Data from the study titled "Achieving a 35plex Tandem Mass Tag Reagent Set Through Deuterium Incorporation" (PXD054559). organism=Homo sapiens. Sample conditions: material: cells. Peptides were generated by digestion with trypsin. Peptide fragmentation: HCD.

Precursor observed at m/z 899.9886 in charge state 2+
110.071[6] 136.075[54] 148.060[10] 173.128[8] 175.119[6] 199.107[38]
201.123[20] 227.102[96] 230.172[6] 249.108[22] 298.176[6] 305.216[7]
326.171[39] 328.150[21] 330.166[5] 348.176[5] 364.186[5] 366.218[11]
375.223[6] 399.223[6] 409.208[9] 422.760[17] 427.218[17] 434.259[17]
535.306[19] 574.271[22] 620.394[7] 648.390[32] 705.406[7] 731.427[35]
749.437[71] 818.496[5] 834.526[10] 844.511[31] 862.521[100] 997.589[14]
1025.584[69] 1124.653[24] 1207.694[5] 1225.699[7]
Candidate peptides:
1. (+304.21)-ETLTLYVTPEVTE (99%)
Calculated monoisotopic mass: 1797.9573 Da
Matched intensity: 91%
Cleavages seen: 11 of 12
Organism: Homo sapiens
Order not fixed by the main ion series: P9-E10
Fragment matches:
- 136.08: Imm-Y
- 148.06: y1
- 173.13: int(VT-CO)
- 199.11: int(TP)
- 201.12: int(VT)
- 227.10: int(PE)
- 249.11: y2
- 298.18: int(VTP)
- 305.22: cleaved tag
- 326.17: int(PEV)
- 328.15: int(TPE)
- 330.17: y3-H2O
- 348.18: y3
- 364.19: int(YVT)
- 427.22: int(VTPE)
- 434.26: b1
- 535.31: b2
- 574.27: y5
- 620.39: a3
- 648.39: b3
- 731.43: b4-H2O
- 749.44: b4
- 834.53: a5
- 844.51: b5-H2O
- 862.52: b5
- 997.59: a6
- 1025.58: b6
- 1124.65: b7
- 1207.69: b8-H2O
- 1225.70: b8